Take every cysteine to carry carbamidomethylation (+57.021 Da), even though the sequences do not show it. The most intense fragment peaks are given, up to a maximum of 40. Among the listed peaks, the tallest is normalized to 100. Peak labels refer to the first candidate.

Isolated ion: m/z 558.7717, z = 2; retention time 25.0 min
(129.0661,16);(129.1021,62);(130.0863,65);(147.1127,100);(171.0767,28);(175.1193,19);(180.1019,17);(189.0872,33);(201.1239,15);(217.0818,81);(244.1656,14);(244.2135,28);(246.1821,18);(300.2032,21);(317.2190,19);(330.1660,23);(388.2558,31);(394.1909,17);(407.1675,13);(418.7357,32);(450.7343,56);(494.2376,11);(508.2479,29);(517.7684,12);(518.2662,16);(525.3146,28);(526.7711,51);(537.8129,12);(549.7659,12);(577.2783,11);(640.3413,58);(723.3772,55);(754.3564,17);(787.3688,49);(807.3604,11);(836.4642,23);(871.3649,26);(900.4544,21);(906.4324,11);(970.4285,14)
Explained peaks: y1 (147.11), y2 (246.18), y3 (317.22), y4 (388.26), y5 (525.31), y6 (640.34), y7(2+) (394.19), y8 (900.45), y8(2+) (450.73), y9(2+) (508.25), b2 (217.08), b3 (330.17), b8 (871.36), b9 (970.43), y1-18 (129.10), y1-17 (130.09), y7-64 (723.38), y8-64 (836.46), y8-64(2+) (418.74), b8-64 (807.36), b9-64 (906.43), a2 (189.09), precursor-64(2+) (526.77), precursor-18(2+) (549.77)
Peptide: TDLM[+15.9949]DHAAVK
Match probability: 99%
Error: +0.7 ppm
Share of listed intensity explained: 75%
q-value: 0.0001
Source protein: Rab family GTPase (EHI_143650, A0A8U0WP91)
Protein positions: 125-134
Taxon: Entamoeba histolytica

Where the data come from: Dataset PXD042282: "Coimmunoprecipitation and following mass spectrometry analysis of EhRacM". This sample is of Entamoeba histolytica HM-1:IMSS origin. Sample details: strain: HM-1:IMSS; material: trophozoites; genotype: empty vector (pEhEx-HA mock); treatment: DSP crosslinking; medium: BIS medium; extract: anti-HA co-immunoprecipitation eluate. The digestion used trypsin. Recorded on Orbitrap Fusion Lumos.